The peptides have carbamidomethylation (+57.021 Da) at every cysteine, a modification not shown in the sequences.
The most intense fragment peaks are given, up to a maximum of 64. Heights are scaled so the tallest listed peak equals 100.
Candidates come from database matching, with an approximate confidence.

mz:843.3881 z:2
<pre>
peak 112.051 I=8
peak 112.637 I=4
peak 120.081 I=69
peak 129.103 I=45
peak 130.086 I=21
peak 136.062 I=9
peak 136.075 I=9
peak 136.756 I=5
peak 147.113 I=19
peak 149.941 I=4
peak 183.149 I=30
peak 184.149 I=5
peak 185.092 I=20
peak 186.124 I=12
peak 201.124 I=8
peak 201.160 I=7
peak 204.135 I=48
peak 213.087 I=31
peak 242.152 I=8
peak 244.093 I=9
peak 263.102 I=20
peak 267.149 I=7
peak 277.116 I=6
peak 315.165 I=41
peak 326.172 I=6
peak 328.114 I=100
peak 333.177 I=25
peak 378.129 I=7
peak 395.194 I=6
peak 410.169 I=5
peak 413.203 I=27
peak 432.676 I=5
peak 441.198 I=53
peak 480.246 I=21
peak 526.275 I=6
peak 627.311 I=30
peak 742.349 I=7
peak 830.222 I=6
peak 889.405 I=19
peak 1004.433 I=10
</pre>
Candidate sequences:
  LPDDLQDFDFFEGK | secure
Mods: none; Organism: Homo sapiens; Neutral mass: 1684.762 Da
Annotation:
<pre>
peak 112.051 I=8 "n/a"
peak 112.637 I=4 "n/a"
peak 120.081 I=69 "imm. F"
peak 129.103 I=45 "y1-H2O"
peak 130.086 I=21 "y1-NH3"
peak 136.062 I=9 "n/a"
peak 136.075 I=9 "n/a"
peak 136.756 I=5 "n/a"
peak 147.113 I=19 "y1"
peak 149.941 I=4 "n/a"
peak 183.149 I=30 "a2"
peak 184.149 I=5 "n/a"
peak 185.092 I=20 "int PD-CO"
peak 186.124 I=12 "y2-H2O"
peak 201.124 I=8 "n/a"
peak 201.160 I=7 "n/a"
peak 204.135 I=48 "y2"
peak 213.087 I=31 "int PD"
peak 242.152 I=8 "int LQ"
peak 244.093 I=9 "int QD"
peak 263.102 I=20 "int DF"
peak 267.149 I=7 "n/a"
peak 277.116 I=6 "int FE"
peak 315.165 I=41 "y3-H2O"
peak 326.172 I=6 "b3"
peak 328.114 I=100 "int PDD"
peak 333.177 I=25 "y3"
peak 378.129 I=7 "int DFD"
peak 395.194 I=6 "n/a"
peak 410.169 I=5 "int FDF"
peak 413.203 I=27 "a4"
peak 432.676 I=5 "n/a"
peak 441.198 I=53 "b4"
peak 480.246 I=21 "y4"
peak 526.275 I=6 "n/a"
peak 627.311 I=30 "y5"
peak 742.349 I=7 "y6"
peak 830.222 I=6 "n/a"
peak 889.405 I=19 "y7"
peak 1004.433 I=10 "y8"
</pre>

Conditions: The specimen is from Homo sapiens. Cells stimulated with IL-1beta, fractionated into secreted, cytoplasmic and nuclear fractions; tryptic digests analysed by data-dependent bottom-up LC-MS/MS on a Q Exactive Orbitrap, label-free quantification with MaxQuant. Experimental condition: strain: HUVEC (primary human umbilical vein endothelial cells); material: endothelial cells; treatment: interleukin 1-beta; extract: nuclear protein fraction; method: label-free DDA, Q Exactive. The proteins had been digested by trypsin. Tandem mass spectra were obtained by HCD.